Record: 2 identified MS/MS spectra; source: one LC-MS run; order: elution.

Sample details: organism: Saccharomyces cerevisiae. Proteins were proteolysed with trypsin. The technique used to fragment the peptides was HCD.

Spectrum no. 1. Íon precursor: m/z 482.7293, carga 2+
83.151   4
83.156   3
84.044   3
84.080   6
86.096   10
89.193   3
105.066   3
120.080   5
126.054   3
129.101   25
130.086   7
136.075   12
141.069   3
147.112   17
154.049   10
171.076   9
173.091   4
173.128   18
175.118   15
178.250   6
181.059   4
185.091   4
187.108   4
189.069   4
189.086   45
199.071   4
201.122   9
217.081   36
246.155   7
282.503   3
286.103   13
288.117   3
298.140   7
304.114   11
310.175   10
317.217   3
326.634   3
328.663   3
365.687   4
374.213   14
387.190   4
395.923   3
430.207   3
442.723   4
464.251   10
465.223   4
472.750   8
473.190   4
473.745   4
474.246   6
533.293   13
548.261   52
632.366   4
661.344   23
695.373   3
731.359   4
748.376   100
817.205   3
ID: SESLC[+71.0371]QAR (fairly high)
Explained peaks:
mz,ion
84.044,immonium E-H2O
86.096,immonium L/I
173.128,internal SL-CO
175.118,y1+
189.086,a2+
199.071,b2-H2O+
201.122,internal SL
217.081,b2+
246.155,y2+
286.103,b3-H2O+
304.114,b3+
365.687,y6-H2O++
374.213,y3+
430.207,y7-H2O++
548.261,y4+
661.344,y5+
748.376,y6+

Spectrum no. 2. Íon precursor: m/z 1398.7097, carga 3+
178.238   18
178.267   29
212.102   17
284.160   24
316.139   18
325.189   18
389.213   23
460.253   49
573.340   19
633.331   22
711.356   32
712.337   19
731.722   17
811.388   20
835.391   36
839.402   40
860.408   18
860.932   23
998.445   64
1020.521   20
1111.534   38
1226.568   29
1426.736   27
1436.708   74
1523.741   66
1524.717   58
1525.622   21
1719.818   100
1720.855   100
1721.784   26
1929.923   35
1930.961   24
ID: AAFVAIGNTYGFLTPNLWAEQPLPVSPLDIYSDEASAQK (fairly high)
Mods: none
Intensity explained: 57%
Explained peaks:
mz,ion
212.102,internal PN
284.160,internal PVS
325.189,internal PNL
389.213,b4+
460.253,b5+
573.340,b6+
633.331,y6+
835.391,y8+
860.408,y16++
998.445,y9+
1020.521,y19-H2O++
1111.534,y10+
1226.568,y11+
1426.736,b14+
1436.708,y13+
1523.741,y14+
1719.818,y16+